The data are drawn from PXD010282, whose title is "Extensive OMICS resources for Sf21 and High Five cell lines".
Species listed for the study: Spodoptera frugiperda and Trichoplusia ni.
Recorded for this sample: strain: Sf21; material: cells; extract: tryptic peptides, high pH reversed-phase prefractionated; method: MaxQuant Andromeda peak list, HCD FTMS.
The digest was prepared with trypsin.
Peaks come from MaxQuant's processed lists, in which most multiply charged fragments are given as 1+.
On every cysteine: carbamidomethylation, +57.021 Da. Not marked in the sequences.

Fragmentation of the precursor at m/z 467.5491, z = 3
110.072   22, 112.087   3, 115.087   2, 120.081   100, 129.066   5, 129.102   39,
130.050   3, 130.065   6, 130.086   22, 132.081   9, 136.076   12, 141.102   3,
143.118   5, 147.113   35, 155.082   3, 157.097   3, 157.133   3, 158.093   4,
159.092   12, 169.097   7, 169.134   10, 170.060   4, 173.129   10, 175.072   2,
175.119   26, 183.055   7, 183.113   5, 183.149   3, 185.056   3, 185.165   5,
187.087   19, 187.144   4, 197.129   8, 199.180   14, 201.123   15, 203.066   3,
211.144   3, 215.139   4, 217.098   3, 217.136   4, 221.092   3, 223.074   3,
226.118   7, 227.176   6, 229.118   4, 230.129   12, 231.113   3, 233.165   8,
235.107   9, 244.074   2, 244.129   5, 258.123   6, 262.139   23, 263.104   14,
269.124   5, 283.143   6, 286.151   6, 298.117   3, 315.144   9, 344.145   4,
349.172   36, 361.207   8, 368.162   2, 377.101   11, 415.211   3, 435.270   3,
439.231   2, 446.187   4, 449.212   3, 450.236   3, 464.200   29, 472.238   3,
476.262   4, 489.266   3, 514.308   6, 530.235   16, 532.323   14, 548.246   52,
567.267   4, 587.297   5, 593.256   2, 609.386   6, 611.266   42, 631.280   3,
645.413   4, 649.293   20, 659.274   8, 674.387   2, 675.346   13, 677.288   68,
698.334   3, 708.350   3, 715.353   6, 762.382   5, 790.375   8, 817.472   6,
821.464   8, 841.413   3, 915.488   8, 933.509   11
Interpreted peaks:
m/z 147.113: y1
m/z 262.139: y2
m/z 349.172: y3
m/z 464.200: y4
m/z 611.266: y5
m/z 286.151: b2
m/z 548.246: b4
m/z 677.288: b5
m/z 790.375: b6
m/z 129.102: y1-18
m/z 130.086: y1-17
m/z 244.129: y2-18
m/z 446.187: y4-18
m/z 593.256: y5-18
m/z 269.124: b2-17
m/z 415.211: b3-18
m/z 530.235: b4-18
m/z 659.274: b5-18
m/z 649.293: a5
m/z 762.382: a6
m/z 175.072: internal DS-28
m/z 185.056: internal DS-18
m/z 203.066: internal DS
m/z 235.107: internal FD-28
m/z 263.104: internal FD
m/z 112.087: imm. R-17
m/z 120.081: imm. F
Potential peptides:
1. ERFDEIFDSDK | confident, 99%
Formula: C61H89N15O23
Calculated monoisotopic mass: 1399.6256 Da
Explained intensity: 55%
Cleavages seen: 8 of 10
Neutral mass: 1399.625 Da
Stretches of unproven order: E1-R2, F3-D4